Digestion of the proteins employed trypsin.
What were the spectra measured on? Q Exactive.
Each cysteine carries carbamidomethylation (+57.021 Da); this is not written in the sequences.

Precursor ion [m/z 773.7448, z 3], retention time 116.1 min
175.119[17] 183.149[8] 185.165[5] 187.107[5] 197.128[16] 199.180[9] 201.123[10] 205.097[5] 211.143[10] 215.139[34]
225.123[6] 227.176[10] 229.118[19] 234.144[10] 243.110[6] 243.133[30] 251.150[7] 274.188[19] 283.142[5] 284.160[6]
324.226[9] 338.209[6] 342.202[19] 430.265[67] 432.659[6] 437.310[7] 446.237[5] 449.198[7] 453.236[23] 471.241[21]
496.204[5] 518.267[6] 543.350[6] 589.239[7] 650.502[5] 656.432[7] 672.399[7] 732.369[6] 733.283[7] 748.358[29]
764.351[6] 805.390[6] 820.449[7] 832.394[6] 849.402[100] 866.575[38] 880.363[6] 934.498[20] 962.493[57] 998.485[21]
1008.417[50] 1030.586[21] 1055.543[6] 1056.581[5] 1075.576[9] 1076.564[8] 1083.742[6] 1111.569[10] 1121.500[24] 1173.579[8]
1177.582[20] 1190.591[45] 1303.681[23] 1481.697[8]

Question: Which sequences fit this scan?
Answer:
- NSYHSGSFQLFGQPLLLPVSK (firm, 99%)

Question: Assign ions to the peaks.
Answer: 234.144 -> y2, 283.142 -> int(GQP), 284.160 -> int(PVS), 324.226 -> int(PLL), 430.265 -> y4, 437.310 -> int(PLLL), 446.237 -> int(QLFG), 496.204 -> b9-17^2, 543.350 -> y5, 589.239 -> b5, 656.432 -> y6, 733.283 -> b7, 832.394 -> b15^2, 866.575 -> y8, 880.363 -> b8, 1008.417 -> b9, 1121.500 -> b10

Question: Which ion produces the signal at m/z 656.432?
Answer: The peak at m/z 656.432 is y6: the last 6 residues (LLPVSK), charge 1+.

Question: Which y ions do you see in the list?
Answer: y2, y4, y5, y6 and y8.

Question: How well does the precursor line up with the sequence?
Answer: The error is +2.9 ppm, given a calculated m/z of 773.7426.